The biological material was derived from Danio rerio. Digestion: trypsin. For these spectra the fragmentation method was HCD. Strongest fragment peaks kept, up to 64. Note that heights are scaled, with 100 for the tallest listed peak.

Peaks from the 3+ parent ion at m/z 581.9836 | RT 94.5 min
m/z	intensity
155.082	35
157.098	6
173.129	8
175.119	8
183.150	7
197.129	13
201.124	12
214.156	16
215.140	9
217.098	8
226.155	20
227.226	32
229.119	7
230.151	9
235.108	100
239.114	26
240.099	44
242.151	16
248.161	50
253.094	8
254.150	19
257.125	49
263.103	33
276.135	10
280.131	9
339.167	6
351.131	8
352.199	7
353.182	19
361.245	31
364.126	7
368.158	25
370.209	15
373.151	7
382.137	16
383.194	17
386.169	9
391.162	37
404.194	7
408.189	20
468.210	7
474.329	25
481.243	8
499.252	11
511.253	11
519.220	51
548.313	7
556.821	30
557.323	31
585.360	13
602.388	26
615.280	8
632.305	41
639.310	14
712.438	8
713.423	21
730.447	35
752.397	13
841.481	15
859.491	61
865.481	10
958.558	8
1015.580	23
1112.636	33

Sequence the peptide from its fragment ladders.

The precursor sits at m/z 581.9836 with charge 3+, so the neutral mass is 1742.929 Da.

y ladder (C-terminus first), start = water + proton (19.018):
y2 248.161: +229.143 = maybe K + T; order not shown
y3 361.245: +113.084 = L/I
y4 474.329: +113.084 = L/I
y5 602.388: +128.059 = Q
y6 730.447: +128.059 = Q
y7 859.491: +129.044 = E
y8 958.558: +99.067 = V
y9 1015.580: +57.022 = G
y10 1112.636: +97.056 = P
Beyond the last y ion, up to the whole peptide (MH+): 631.30 = an unresolved gap

For the b series, read from the N-terminus and start from a proton (1.007):
b2 263.103: +262.096 = maybe D + F, or M + M; order not shown
b3 391.162: +128.059 = Q
b4 519.220: +128.058 = Q
b5 632.305: +113.085 = L/I

What the steps support is <gap 262.096>QQLPGVEQQLL<gap 229.143>; they leave the rest open. Each L may be isoleucine.

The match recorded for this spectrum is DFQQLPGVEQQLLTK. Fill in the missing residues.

- DF: calculated 262.095, observed 262.096
- TK: calculated 229.143, observed 229.143
Its calculated mass is 1742.920 Da, and the precursor gives 1742.929.

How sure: 99%
Fragment annotation:
248.161 → y2
361.245 → y3
474.329 → y4
602.388 → y5
730.447 → y6
859.491 → y7
958.558 → y8
1015.580 → y9
1112.636 → y10
556.821 → y10^2
263.103 → b2
391.162 → b3
519.220 → b4
632.305 → b5
230.151 → y2-18
585.360 → y5-17
712.438 → y6-18
713.423 → y6-17
841.481 → y7-18
548.313 → y10-17^2
373.151 → b3-18
615.280 → b5-17
235.108 → a2
155.082 → internal-PG
157.098 → internal-GV
197.129 → internal-LT-18
201.124 → internal-VE-28
214.156 → internal-QL-28
215.140 → internal-LT
229.119 → internal-VE
242.151 → internal-QL
254.150 → internal-PGV
257.125 → internal-QQ
276.135 → internal-FQ
368.158 → internal-EQQ-18
370.209 → internal-QQL
383.194 → internal-PGVE
386.169 → internal-EQQ
404.194 → internal-FQQ
499.252 → internal-EQQL
511.253 → internal-PGVEQ
639.310 → internal-PGVEQQ
557.323 → y10^2 M+1